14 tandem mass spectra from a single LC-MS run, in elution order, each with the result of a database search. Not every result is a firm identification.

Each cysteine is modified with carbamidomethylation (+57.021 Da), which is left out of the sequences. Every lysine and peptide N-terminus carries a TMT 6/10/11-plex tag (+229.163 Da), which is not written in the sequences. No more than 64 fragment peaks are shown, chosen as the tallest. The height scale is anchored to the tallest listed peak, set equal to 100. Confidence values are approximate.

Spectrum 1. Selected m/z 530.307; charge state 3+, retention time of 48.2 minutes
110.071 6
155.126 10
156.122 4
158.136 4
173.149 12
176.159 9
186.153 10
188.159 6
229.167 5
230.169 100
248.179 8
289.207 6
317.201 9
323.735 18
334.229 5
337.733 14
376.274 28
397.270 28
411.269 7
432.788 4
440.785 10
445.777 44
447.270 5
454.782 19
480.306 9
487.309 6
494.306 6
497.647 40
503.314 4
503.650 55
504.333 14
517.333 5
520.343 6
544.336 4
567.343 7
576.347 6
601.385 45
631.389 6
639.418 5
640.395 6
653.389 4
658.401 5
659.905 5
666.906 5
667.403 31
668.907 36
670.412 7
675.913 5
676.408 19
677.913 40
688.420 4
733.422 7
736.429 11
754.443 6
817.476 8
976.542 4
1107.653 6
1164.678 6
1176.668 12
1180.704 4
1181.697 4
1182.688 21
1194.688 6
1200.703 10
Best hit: SKFS(ph)PQK (99%)
Assignments:
mz,ion
376.27,y1 +K
504.33,y2 +Q
601.39,y3 +P
317.20,b1 +S
337.73,b2++ +K
411.27,b3++ +F
487.31,y2-NH3
670.41,y4-H3PO4
817.48,y5-H3PO4
445.78,b4-H3PO4++
494.31,b5-H3PO4++
289.21,a1
497.65,parent-H3PO4+++
230.17,whole tag

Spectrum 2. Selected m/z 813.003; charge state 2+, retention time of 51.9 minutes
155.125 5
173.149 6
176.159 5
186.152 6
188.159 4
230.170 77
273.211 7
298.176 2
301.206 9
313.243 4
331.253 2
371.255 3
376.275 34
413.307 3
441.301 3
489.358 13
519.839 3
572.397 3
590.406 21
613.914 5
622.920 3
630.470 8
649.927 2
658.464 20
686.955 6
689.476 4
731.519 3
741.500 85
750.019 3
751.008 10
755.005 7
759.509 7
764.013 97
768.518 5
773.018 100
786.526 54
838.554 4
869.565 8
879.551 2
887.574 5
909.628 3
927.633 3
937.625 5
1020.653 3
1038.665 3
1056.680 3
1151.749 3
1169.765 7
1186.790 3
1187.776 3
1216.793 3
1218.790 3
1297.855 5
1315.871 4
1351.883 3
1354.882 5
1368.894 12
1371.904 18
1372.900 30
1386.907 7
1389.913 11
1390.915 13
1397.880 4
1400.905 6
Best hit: AKT(ph)PVTLK (99%)
Assignments:
mz,ion
376.28,y1 +K
489.36,y2 +L
590.41,y3 +T
689.48,y4 +V
786.53,y5 +P
301.21,b1 +A
658.46,b2 +K
572.40,y3-H2O
768.52,y5-H2O
869.57,y6-H3PO4
613.91,y7-H3PO4++
741.50,b3-H3PO4
838.55,b4-H3PO4
937.63,b5-H3PO4
1038.67,b6-H3PO4
519.84,b6-H3PO4++
1151.75,b7-H3PO4
273.21,a1
630.47,a2
764.01,parent-H3PO4++
298.18,PVT internal
230.17,whole tag

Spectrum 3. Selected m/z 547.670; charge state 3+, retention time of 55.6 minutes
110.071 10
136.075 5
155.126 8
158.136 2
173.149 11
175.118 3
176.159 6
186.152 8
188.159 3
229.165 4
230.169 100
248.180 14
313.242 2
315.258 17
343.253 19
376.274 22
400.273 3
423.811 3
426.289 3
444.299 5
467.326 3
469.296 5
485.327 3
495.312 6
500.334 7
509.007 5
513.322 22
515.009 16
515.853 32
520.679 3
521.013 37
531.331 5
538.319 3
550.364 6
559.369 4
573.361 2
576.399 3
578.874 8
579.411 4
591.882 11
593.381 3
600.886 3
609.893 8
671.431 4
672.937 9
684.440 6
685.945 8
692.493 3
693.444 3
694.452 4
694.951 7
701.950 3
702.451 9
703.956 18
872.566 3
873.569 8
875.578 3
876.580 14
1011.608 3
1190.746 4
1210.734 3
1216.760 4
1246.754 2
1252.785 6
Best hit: ITS(ph)PSLKK (95%)
Assignments:
mz,ion
376.27,y1 +K
423.81,y3++ +LK
467.33,y4++ +S
515.85,y5++ +P
343.25,b1 +I
444.30,b2 +T
550.36,y6-H3PO4++
600.89,y7-H3PO4++
426.29,b2-H2O
513.32,b3-H3PO4
315.26,a1
515.01,parent-H3PO4+++
230.17,whole tag

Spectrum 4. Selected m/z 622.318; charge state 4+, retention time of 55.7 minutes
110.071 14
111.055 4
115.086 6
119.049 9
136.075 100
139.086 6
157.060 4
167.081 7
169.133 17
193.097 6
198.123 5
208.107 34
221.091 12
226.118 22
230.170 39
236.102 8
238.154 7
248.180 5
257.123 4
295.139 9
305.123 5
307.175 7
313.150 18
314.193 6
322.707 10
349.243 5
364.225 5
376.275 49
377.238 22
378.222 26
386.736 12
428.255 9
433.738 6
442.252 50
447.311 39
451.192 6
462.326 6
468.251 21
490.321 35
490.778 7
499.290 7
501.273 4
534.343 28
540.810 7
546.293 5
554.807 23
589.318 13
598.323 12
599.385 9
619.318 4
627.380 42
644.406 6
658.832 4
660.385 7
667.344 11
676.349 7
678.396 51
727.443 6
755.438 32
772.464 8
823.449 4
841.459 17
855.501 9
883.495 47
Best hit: FIHQQPQSSS(ph)PVYGSSAK (55%); or FIHQQPQS(ph)SSPVYGSSAK (25%); or FIHQQPQSS(ph)SPVYGSSAK (15%)
Assignments (first sequence):
mz,ion
376.28,y1 +K
447.31,y2 +A
534.34,y3 +S
678.40,y5 +GS
841.46,y6 +Y
377.24,b1 +F
490.32,b2 +I
627.38,b3 +H
314.19,b3++
755.44,b4 +Q
378.22,b4++
883.50,b5 +Q
442.25,b5++
490.78,b6++ +P
554.81,b7++ +Q
598.32,b8++ +S
660.39,y5-H2O
823.45,y6-H2O
433.74,b5-NH3++
546.29,b7-NH3++
589.32,b8-H2O++
676.35,b10-H3PO4++
349.24,a1
462.33,a2
599.39,a3
727.44,a4
855.50,a5
193.10,YG-CO internal
198.12,QP-CO internal
221.09,YG internal
226.12,QP internal
257.12,QQ internal
295.14,PQS-H2O internal
313.15,PQS internal
110.07,H immonium
136.08,Y immonium
230.17,whole tag

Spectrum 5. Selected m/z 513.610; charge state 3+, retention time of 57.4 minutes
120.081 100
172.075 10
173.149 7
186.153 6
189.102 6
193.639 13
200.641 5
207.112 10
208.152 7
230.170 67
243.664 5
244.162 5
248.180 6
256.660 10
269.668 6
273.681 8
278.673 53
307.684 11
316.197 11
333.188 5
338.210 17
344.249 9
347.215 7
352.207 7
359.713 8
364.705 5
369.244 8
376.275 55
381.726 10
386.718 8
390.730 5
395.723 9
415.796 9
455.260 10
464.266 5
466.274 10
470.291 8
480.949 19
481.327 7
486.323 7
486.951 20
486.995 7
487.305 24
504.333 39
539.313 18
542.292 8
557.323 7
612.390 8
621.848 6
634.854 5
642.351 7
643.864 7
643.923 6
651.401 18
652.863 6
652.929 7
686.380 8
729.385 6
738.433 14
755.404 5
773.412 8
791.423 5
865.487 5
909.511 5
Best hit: RTS(ph)FSFQK (98%)
Assignments:
mz,ion
376.28,y1 +K
504.33,y2 +Q
651.40,y3 +F
738.43,y4 +S
193.64,b1++ +R
244.16,b2++ +T
486.32,y2-H2O
487.31,y2-NH3
470.29,b2-NH3
278.67,b3-H3PO4++
352.21,b4-H3PO4++
395.72,b5-H3PO4++
480.95,parent-H3PO4+++
120.08,F immonium
230.17,whole tag

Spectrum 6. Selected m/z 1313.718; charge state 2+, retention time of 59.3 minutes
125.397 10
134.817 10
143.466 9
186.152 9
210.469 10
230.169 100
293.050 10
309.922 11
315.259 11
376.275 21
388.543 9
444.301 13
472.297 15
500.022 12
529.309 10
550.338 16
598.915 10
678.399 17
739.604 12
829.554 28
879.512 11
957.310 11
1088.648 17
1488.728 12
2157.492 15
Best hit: LEKPETQSS(ph)PITVQSSK (70%); or LEKPETQS(ph)SPITVQSSK (10%); or LEKPET(ph)QSSPITVQSSK (10%)
Assignments (first sequence):
mz,ion
376.28,y1 +K
550.34,y3 +SS
678.40,y4 +Q
1088.65,y8
472.30,b2 +LE
829.55,b3 +K
315.26,a1
444.30,a2
230.17,whole tag

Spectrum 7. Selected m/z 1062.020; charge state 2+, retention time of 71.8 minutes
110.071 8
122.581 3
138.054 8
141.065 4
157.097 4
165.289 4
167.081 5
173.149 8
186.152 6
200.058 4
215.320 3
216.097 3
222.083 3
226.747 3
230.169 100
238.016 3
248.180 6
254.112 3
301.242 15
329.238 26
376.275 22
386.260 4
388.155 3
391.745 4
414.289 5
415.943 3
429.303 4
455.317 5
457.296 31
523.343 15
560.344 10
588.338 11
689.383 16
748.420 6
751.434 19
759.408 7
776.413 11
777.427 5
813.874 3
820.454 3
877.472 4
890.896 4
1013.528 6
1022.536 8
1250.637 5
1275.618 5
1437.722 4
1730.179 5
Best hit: VQMTSPSSTGS(ph)PMFK (95%)
Assignments:
mz,ion
376.28,y1 +K
523.34,y2 +F
751.43,y4 +PM
329.24,b1 +V
457.30,b2 +Q
588.34,b3 +M
689.38,b4 +T
776.41,b5 +S
820.45,y5-H3PO4
877.47,y6-H3PO4
1437.72,y12-H3PO4
301.24,a1
429.30,a2
560.34,a3
748.42,a5
230.17,whole tag

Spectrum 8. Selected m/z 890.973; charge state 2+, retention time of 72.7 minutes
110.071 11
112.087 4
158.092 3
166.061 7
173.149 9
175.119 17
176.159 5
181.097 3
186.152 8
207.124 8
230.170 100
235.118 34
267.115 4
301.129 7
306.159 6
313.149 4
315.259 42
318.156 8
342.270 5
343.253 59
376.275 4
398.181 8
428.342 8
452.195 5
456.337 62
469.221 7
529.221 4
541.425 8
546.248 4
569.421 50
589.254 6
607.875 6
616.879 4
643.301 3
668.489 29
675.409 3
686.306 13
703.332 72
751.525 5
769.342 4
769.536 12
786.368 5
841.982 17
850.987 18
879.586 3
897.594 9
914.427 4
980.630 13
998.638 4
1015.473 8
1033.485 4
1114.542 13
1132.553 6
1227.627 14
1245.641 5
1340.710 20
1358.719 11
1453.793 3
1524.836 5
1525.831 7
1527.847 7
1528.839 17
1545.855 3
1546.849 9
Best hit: ILIVTQT(ph)PHYMR (99%)
Assignments:
mz,ion
175.12,y1 +R
306.16,y2 +M
469.22,y3 +Y
703.33,y5 +PH
343.25,b1 +I
456.34,b2 +L
569.42,b3 +I
668.49,b4 +V
769.54,b5 +T
897.59,b6 +Q
158.09,y1-NH3
452.20,y3-NH3
589.25,y4-NH3
686.31,y5-NH3
786.37,y6-H3PO4
914.43,y7-H3PO4
1015.47,y8-H3PO4
1114.54,y9-H3PO4
1227.63,y10-H3PO4
1340.71,y11-H3PO4
751.53,b5-H2O
879.59,b6-H2O
980.63,b7-H3PO4
607.88,b9-H3PO4++
315.26,a1
428.34,a2
541.43,a3
841.98,parent-H3PO4++
207.12,PH-CO internal
235.12,PH internal
301.13,HY internal
398.18,PHY internal
529.22,PHYM internal
110.07,H immonium
112.09,R-NH3 immonium
230.17,whole tag

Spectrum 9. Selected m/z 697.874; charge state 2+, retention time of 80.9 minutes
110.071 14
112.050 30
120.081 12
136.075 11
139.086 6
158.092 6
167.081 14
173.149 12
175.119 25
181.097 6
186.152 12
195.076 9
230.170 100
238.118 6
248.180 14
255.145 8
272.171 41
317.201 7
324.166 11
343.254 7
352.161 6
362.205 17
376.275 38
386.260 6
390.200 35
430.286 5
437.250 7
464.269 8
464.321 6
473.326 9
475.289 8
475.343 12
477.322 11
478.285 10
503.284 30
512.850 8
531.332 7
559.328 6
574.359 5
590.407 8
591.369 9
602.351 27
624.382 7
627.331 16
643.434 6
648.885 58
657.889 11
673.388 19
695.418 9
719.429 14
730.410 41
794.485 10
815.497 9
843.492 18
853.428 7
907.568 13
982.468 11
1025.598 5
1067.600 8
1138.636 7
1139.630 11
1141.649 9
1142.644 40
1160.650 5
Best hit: CLVAGLLS(ph)PR (99%)
Assignments:
mz,ion
175.12,y1 +R
272.17,y2 +P
390.20,b1 +C
503.28,b2 +L
602.35,b3 +V
673.39,b4 +A
730.41,b5 +G
843.49,b6 +L
158.09,y1-NH3
255.15,y2-NH3
324.17,y5-H2O++
624.38,y6-H3PO4
695.42,y7-H3PO4
794.49,y8-H3PO4
907.57,y9-H3PO4
1025.60,b8-H3PO4
362.21,a1
475.29,a2
574.36,a3
815.50,a6
648.89,parent-H3PO4++
230.17,whole tag

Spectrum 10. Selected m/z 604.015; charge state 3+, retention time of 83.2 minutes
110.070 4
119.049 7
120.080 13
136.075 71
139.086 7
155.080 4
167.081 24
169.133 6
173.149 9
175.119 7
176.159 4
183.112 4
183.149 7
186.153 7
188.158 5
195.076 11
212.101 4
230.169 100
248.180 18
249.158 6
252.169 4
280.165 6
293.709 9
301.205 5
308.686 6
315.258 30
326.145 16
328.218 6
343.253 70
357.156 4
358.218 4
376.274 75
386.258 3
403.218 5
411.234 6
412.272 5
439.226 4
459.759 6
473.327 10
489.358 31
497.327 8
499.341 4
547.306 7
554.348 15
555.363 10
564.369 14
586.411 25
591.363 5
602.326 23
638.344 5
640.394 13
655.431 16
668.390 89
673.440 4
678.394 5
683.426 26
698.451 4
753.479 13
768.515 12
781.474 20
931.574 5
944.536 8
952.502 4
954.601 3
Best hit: IPGGNIYIS(ph)PLK (99%)
Assignments:
mz,ion
376.27,y1 +K
489.36,y2 +L
586.41,y3 +P
293.71,y3++
343.25,b1 +I
497.33,b3 +PG
554.35,b4 +G
668.39,b5 +N
781.47,b6 +I
944.54,b7 +Y
655.43,y4-H3PO4
328.22,y4-H3PO4++
768.52,y5-H3PO4
931.57,y6-H3PO4
315.26,a1
640.39,a5
753.48,a6
155.08,PG internal
212.10,PGG internal
326.15,PGGN internal
439.23,PGGNI internal
136.08,Y immonium
230.17,whole tag

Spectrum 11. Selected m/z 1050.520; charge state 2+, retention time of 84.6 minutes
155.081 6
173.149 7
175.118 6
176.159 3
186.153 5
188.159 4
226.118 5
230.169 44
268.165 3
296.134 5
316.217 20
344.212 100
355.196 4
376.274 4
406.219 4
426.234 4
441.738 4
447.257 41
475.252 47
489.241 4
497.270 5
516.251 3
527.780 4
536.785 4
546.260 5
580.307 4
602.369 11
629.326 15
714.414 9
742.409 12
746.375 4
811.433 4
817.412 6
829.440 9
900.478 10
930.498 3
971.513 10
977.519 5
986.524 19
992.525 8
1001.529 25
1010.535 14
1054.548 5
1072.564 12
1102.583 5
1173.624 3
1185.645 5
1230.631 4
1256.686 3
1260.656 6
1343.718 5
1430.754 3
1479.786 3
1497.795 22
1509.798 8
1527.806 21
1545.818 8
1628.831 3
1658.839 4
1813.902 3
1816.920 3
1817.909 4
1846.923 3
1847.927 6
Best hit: NMPGLSAATLASLGGTSS(ph)R (40%); or NMPGLSAATLASLGGTS(ph)SR (35%); or NMPGLSAATLASLGGT(ph)SSR (25%)
Assignments (first sequence):
mz,ion
175.12,y1 +R
344.21,b1 +N
475.25,b2 +M
629.33,b4 +PG
742.41,b5 +L
829.44,b6 +S
900.48,b7 +A
971.51,b8 +A
1072.56,b9 +T
1185.65,b10 +L
1256.69,b11 +A
1343.72,b12 +S
489.24,y5-H3PO4
546.26,y6-H3PO4
746.38,y8-H3PO4
817.41,y9-H3PO4
930.50,y10-H3PO4
1102.58,y12-H3PO4
1173.62,y13-H3PO4
1260.66,y14-H3PO4
1430.75,y16-H3PO4
1527.81,y17-H3PO4
1658.84,y18-H3PO4
811.43,b6-H2O
1054.55,b9-H2O
316.22,a1
447.26,a2
714.41,a5
1001.53,parent-H3PO4++
155.08,PG internal
268.17,PGL internal
355.20,PGLS internal
426.23,PGLSA internal
497.27,PGLSAA internal
230.17,whole tag

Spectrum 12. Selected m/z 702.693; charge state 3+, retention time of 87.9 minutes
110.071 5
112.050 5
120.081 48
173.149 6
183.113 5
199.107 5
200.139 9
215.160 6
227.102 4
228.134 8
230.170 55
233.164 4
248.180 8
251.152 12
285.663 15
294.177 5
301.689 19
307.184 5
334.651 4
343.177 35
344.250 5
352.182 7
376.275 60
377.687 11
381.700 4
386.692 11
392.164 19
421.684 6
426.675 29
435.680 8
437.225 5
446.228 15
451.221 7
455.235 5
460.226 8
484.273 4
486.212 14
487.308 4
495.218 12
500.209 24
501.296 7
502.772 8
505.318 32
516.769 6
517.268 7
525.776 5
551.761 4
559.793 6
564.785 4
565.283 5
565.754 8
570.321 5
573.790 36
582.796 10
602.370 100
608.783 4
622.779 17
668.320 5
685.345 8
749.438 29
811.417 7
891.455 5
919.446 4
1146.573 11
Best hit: RDS(ph)DSFLNIFPEK (99%)
Assignments:
mz,ion
376.28,y1 +K
505.32,y2 +E
602.37,y3 +P
301.69,y3++
749.44,y4 +F
501.30,b2 +RD
251.15,b2++
334.65,b3++ +S(ph)
392.16,b4++ +D
435.68,b5++ +S
565.75,b7++ +FL
622.78,b8++ +N
487.31,y2-H2O
484.27,b2-NH3
570.32,b3-H3PO4
285.66,b3-H3PO4++
685.35,b4-H3PO4
343.18,b4-H3PO4++
386.69,b5-H3PO4++
426.68,b5-H2O++
919.45,b6-H3PO4
460.23,b6-H3PO4++
500.21,b6-H2O++
516.77,b7-H3PO4++
1146.57,b8-H3PO4
573.79,b8-H3PO4++
199.11,PE-CO internal
200.14,LN-CO internal
227.10,PE internal
228.13,LN internal
120.08,F immonium
230.17,whole tag
517.27,b7-H3PO4++ isotope

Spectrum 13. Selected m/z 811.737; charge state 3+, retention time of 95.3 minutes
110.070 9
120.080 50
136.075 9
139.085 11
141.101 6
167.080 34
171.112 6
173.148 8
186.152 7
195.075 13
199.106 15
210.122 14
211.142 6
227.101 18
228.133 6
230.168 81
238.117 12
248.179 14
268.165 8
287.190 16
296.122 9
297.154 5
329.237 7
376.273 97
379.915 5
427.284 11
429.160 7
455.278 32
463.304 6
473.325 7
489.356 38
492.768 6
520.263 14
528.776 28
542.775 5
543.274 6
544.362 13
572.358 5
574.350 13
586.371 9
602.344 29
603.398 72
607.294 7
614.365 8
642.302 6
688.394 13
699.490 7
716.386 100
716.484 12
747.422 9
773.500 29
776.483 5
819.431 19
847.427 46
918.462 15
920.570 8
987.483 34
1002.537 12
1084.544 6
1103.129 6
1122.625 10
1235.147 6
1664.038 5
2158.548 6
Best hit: GPAFNMAS(ph)PESDFGINLK (99%)
Assignments:
mz,ion
376.27,y1 +K
489.36,y2 +L
603.40,y3 +N
716.48,y4 +I
773.50,y5 +G
920.57,y6 +F
1122.63,y8 +SD
287.19,b1 +G
455.28,b3 +PA
602.34,b4 +F
716.39,b5 +N
847.43,b6 +M
918.46,b7 +A
586.37,y3-NH3
987.48,b8-H3PO4
1084.54,b9-H3PO4
427.28,a3
574.35,a4
688.39,a5
819.43,a6
171.11,GI internal
199.11,PE-CO internal
227.10,PE internal
228.13,IN internal
429.16,PESD internal
120.08,F immonium
230.17,whole tag

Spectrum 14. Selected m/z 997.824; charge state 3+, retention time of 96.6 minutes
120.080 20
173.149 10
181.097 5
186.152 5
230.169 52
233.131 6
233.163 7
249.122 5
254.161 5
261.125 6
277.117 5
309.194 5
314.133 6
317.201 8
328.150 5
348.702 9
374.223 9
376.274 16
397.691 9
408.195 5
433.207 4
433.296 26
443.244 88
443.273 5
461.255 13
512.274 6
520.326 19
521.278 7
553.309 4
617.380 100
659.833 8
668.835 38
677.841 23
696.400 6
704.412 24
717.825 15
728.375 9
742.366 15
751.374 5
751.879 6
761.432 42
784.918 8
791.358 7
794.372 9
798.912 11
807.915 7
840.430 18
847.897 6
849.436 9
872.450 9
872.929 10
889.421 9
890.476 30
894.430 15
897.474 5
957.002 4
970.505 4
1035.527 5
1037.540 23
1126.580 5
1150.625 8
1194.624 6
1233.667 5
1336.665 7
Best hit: SGS(ph)PRPTEPTDFLM(ox)LFEGSPSGK (99%)
Assignments:
mz,ion
376.27,y1 +K
433.30,y2 +G
520.33,y3 +S
617.38,y4 +P
309.19,y4++
704.41,y5 +S
761.43,y6 +G
890.48,y7 +E
1037.54,y8 +F
1150.63,y9 +L
317.20,b1 +S
374.22,b2 +G
794.37,b5 +S(ph)PR
397.69,b5++
717.83,b11++
791.36,b12++ +F
847.90,b13++ +L
1233.67,y10-CH4SO
443.24,b3-H3PO4
696.40,b5-H3PO4
348.70,b5-H3PO4++
512.27,b8-H3PO4++
1336.67,b11-H3PO4
668.84,b11-H3PO4++
742.37,b12-H3PO4++
798.91,b13-H3PO4++
233.13,LM(ox)-CO internal
249.12,FE-CO internal
254.16,PR internal
261.13,LM(ox) internal
277.12,FE internal
314.13,PTD internal
328.15,PTE internal
408.20,FLM(ox) internal
521.28,FLM(ox)L internal
120.08,F immonium
230.17,whole tag

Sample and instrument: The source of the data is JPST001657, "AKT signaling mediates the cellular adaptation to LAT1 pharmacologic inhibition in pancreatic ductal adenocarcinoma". Biological source: Homo sapiens. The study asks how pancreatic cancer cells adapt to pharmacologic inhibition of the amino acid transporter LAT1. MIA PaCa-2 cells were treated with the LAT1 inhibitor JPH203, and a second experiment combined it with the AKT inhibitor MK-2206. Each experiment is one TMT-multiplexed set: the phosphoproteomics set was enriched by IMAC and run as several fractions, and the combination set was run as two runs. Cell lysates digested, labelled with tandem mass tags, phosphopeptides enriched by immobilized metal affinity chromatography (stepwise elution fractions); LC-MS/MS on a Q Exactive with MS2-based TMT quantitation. The peptides result from digestion with trypsin. The mass spectrometer was Q Exactive.